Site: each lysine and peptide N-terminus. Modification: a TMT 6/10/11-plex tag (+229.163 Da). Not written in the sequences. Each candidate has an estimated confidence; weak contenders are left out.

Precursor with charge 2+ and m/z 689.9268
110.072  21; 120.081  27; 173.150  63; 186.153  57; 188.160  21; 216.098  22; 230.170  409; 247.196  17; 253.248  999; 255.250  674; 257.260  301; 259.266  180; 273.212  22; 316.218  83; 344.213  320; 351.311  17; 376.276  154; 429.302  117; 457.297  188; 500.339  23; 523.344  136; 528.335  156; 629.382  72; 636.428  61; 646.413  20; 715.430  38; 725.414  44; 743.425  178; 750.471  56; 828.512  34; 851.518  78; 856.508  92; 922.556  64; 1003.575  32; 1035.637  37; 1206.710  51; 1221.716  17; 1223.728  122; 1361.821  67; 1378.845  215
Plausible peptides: {"NLATNLFK": 0.99}
Molecular formula: C58[13C]8H109N13[15N]2O16
Cleavages seen: 7 of 7
Neutral mass: 1377.839 Da
Marked peaks: {"whole tag": 230.17, "b1": 344.21, "p": 1378.85, "b2": 457.30, "b5": 743.43, "b3": 528.34, "y1": 376.28, "y2": 523.34, "a2": 429.30, "b6": 856.51, "a1": 316.22, "y5": 851.52, "b4": 629.38, "y6": 922.56, "y3": 636.43, "y4": 750.47, "b5-H2O": 725.41, "a5": 715.43, "y7": 1035.64, "a6": 828.51, "b7": 1003.58, "Imm-F": 120.08, "a3": 500.34}

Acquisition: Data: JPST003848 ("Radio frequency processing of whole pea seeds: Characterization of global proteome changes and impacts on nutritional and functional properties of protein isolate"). Sample: Lathyrus oleraceus subsp. oleraceus. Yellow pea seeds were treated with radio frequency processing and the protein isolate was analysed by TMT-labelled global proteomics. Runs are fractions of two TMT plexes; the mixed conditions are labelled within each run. Recorded for this sample: material: seed protein isolate. Peptides were generated by digestion with trypsin. MS/MS acquired on Q Exactive.